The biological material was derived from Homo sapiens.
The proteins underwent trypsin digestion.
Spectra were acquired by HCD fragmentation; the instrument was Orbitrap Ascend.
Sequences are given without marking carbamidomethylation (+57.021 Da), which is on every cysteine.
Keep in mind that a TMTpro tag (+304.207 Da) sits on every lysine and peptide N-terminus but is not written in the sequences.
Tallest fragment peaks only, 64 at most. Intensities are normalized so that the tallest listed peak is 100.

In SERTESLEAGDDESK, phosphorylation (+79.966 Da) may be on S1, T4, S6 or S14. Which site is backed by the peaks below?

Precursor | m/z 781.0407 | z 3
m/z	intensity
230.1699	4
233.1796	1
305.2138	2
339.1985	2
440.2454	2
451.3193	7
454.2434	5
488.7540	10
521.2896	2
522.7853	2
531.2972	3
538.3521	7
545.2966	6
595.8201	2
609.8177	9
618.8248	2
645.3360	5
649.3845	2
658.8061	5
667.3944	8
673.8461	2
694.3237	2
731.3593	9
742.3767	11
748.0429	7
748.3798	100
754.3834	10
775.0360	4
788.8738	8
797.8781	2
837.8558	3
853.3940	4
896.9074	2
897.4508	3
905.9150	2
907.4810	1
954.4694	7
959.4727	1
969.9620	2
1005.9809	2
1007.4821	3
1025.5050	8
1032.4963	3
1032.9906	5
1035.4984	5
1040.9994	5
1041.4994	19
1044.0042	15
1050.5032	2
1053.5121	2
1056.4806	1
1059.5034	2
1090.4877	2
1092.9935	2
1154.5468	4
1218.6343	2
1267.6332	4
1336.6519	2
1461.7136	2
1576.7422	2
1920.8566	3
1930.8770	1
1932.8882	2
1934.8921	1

The site turns out to be S6: SERTES(+79.97)LEAGDDESK. For b5++ at 454.2434 and b5 at 907.4810, S6 gives a match and placement on T4 gives none. For b3++ at 339.1985, b5++ at 454.2434 and b2 at 521.2896, S6 gives a match and placement on S1 gives none. What is seen for y2 at 538.3521, y3 at 667.3944 and y7 at 1025.5050 fits S6 and does not fit S14.

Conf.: firm
Matched peaks: 305.2138 intact tag, 339.1985 b3++, 451.3193 y1, 454.2434 b5++, 488.7540 b6-H3PO4++, 521.2896 b2, 538.3521 y2, 545.2966 b7-H3PO4++, 609.8177 b8-H3PO4++, 645.3360 b9-H3PO4++, 649.3845 y3-H2O, 658.8061 b8++, 667.3944 y3, 673.8461 b10-H3PO4++, 694.3237 b9++, 731.3593 b11-H3PO4++, 748.3798 prec-H3PO4+++, 775.0360 prec-H2O+++, 788.8738 b12-H3PO4++, 837.8558 b12++, 853.3940 b13-H3PO4++, 896.9074 b14-H3PO4++, 897.4508 y5, 907.4810 b5, 954.4694 y6, 1025.5050 y7, 1154.5468 y8, 1218.6343 b8-H3PO4, 1267.6332 y9, 1336.6519 y10-H3PO4, 1461.7136 b11-H3PO4, 1576.7422 b12-H3PO4